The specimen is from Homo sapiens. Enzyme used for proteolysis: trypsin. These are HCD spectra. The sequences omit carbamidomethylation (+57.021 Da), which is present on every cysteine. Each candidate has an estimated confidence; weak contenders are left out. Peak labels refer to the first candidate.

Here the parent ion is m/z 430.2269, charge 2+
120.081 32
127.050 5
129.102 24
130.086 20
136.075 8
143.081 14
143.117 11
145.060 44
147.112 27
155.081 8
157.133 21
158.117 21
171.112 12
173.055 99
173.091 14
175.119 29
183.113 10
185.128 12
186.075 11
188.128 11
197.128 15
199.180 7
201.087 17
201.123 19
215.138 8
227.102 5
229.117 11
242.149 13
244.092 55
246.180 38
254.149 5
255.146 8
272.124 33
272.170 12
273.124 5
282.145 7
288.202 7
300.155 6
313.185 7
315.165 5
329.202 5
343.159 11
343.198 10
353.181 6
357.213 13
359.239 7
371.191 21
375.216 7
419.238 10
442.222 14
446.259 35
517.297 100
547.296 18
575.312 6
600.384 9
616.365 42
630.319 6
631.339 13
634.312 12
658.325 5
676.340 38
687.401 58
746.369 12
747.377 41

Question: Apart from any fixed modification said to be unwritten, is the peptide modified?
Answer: Yes, it carries carbamylation on the N-terminus.

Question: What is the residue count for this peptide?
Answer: It contains 8 residues.

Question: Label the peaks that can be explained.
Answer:
mz,ion
147.112,y1 +K
246.180,y2 +V
446.259,y4 +AE
517.297,y5 +A
616.365,y6 +V
687.401,y7 +A
173.055,b1 +[Carbamyl]-E
244.092,b2 +A
343.159,b3 +V
129.102,y1-H2O
130.086,y1-NH3
357.213,y3-H2O
145.060,a1
315.165,a3
143.081,int. AA
143.117,int. AV-CO
171.112,int. AV
173.091,int. AE-CO
201.087,int. AE
201.123,int. EV-CO
229.117,int. EV
242.149,int. AVA
272.124,int. AAE
282.145,int. AEV-H2O
300.155,int. AEV
313.185,int. AVAA
371.191,int. VAAE

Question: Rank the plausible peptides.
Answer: [Carbamyl]-EAVAAEVK
How sure: 99%

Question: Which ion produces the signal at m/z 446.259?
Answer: The annotation at m/z 446.259 is y4, which stands for the last 4 residues (AEVK), charge 1+.